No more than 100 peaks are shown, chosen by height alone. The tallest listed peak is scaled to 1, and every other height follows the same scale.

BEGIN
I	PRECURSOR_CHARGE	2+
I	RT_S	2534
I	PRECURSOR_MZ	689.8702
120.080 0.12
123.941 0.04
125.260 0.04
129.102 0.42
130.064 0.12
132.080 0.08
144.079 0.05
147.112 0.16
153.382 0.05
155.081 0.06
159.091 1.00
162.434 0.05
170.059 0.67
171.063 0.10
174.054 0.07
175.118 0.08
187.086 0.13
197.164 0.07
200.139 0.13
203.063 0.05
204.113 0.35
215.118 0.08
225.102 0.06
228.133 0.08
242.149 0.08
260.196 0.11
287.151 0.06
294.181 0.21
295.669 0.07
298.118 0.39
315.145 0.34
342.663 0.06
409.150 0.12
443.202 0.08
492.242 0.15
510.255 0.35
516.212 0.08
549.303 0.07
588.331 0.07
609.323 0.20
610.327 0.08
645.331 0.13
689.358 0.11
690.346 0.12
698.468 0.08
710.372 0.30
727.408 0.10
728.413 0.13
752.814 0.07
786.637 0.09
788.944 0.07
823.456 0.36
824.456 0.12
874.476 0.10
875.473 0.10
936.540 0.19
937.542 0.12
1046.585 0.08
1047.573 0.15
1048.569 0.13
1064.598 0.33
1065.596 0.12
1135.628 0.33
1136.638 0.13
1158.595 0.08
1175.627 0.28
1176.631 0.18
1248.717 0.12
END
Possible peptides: {"WQQILTVSEFK": "99%"}
Calculated mass: 1377.7293 Da; Precursor mass error: -2.5 ppm; Matched intensity: 56%; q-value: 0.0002; Protein: Peptidase family S54, Rhomboid family protein (Fjoh_0210, A5FNH1); Taxon: Flavobacterium johnsoniae; Residues the ladder does not order: W1-Q2, S8-E9
Interpreted peaks: 120.080 (immonium F); 129.102 (y1-H2O); 147.112 (y1); 159.091 (immonium W); 242.149 (QI internal); 287.151 (a2); 294.181 (y2); 298.118 (b2-NH3); 315.145 (b2); 443.202 (b3); 492.242 (y4-H2O); 510.255 (y4); 609.323 (y5); 610.327 (y5 iso1); 710.372 (y6); 823.456 (y7); 824.456 (y7 iso1); 936.540 (y8); 937.542 (y8 iso1); 1046.585 (y9-H2O); 1047.573 (y9-NH3); 1048.569 (y9-NH3 iso1); 1064.598 (y9); 1065.596 (y9 iso1); 1175.627 (y10-NH3); 1176.631 (y10-NH3 iso1)

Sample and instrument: Species: Flavobacterium johnsoniae UW101. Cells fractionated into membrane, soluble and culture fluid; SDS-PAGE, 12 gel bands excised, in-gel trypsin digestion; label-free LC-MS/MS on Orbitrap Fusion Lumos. Sample details: strain: UW101; extract: SDS-PAGE gel bands, trypsin digest. Proteins were digested with trypsin. Mass spectrometer: Orbitrap Fusion Lumos.